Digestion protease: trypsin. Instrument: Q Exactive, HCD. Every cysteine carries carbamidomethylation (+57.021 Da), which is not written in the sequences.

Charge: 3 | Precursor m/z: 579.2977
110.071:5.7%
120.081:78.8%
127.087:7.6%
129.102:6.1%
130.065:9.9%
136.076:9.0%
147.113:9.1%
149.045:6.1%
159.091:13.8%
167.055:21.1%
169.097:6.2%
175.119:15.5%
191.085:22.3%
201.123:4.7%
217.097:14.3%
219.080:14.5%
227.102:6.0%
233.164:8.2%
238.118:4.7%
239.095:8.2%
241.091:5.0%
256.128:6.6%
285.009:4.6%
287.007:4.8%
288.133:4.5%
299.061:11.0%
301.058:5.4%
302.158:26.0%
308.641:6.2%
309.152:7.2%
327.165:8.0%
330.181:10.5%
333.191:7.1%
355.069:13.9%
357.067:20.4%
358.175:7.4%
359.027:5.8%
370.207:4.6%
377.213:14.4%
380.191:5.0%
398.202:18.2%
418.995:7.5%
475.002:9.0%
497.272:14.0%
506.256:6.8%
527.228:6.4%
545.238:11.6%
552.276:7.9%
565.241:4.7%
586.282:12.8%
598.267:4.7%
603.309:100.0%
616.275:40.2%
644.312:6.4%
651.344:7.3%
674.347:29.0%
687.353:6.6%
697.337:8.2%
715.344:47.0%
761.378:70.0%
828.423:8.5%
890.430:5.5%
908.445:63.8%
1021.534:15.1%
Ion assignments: y5 (603.309), imm. F (120.081), y7 (761.378), y8 (908.445), b8 (715.344), b7 (616.275), y6 (674.347), y5^2+ (302.158), a2 (191.085), internal-PASAA (398.202), y1 (175.119), y9 (1021.534), b2 (219.080), y3 (377.213), internal-PASAAV (497.272), y5-NH3 (586.282), b6 (545.238), b9 (828.423), b8-H2O (697.337), internal-APAS (327.165), b7-CH4SO (552.276), b8-CH4SO (651.344), y4 (506.256), a8 (687.353), internal-PAS (256.128), b6-H2O (527.228), internal-AP (169.097), internal-PE (227.102), y8-H2O (890.430), b7-H2O (598.267), internal-PAS-H2O (238.118)
Ranking:
#1 M[Oxidation]APASAAVIFSAPETTR 0.99
Precursor mass error: +5.9 ppm; Intensity explained: 71%; Backbone bonds with an ion: 11 of 16; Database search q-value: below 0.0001